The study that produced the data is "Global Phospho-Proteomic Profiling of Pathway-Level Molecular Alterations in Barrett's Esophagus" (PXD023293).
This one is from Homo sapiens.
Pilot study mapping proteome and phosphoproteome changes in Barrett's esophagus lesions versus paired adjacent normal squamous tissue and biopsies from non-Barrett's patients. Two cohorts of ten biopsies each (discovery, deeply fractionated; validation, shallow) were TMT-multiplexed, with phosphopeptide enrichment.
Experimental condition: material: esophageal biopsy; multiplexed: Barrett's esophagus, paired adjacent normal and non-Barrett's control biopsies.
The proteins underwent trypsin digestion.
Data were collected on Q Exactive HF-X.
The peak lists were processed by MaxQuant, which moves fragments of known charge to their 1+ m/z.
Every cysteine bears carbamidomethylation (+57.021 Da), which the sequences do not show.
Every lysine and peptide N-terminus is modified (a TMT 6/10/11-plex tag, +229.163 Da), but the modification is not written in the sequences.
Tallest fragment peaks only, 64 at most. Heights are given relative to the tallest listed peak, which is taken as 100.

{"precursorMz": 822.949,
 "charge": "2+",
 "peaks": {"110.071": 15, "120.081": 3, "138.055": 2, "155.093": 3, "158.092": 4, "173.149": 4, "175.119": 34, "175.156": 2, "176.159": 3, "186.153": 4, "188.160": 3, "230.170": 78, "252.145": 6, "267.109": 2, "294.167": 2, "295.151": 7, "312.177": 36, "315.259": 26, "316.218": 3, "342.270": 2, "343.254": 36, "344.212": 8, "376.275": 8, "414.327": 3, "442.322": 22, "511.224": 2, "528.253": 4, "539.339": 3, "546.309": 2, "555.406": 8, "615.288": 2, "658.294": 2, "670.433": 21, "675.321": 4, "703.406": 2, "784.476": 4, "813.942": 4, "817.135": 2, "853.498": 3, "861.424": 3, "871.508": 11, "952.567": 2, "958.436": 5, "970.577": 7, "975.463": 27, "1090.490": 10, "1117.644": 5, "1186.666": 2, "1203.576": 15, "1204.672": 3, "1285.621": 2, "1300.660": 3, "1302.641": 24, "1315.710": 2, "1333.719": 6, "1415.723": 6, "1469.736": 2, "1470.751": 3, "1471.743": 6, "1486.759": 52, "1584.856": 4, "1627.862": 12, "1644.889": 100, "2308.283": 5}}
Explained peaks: parent = 1644.889; tag ion = 230.170; b(1) = 343.254; y(2) = 312.177; y(1) = 175.119; y(8) = 975.463; a(1) = 315.259; y(11) = 1302.641; b(2) = 442.322; b(4) = 670.433; Imm-H = 110.071; y(10) = 1203.576; b(6) = 871.508; y(9) = 1090.490; b(3) = 555.406; y(2)-17 = 295.151; b(7) = 970.577; b(10) = 1333.719; y(8)-17 = 958.436; b(8) = 1117.644; parent-18^2 = 813.942; b(5) = 784.476; y(1)-17 = 158.092; y(4) = 528.253; y(5) = 675.321; y(7) = 861.424; a(2) = 414.327; Imm-F = 120.081; b(9) = 1204.672; b(6)-18 = 853.498; y(4)-17 = 511.224; y(2)-18 = 294.167; y(5)-17 = 658.294; b(10)-18 = 1315.710; b(9)-18 = 1186.666; b(7)-18 = 952.567; int EH = 267.109; y(11)-17 = 1285.621
Peptide: IVLDNSVFSEHR
Confidence: high
Could also be: n/a
Monoisotopic mass: 1643.8834 Da; Bonds covered: 11 of 11; Precursor neutral mass: 1643.883 Da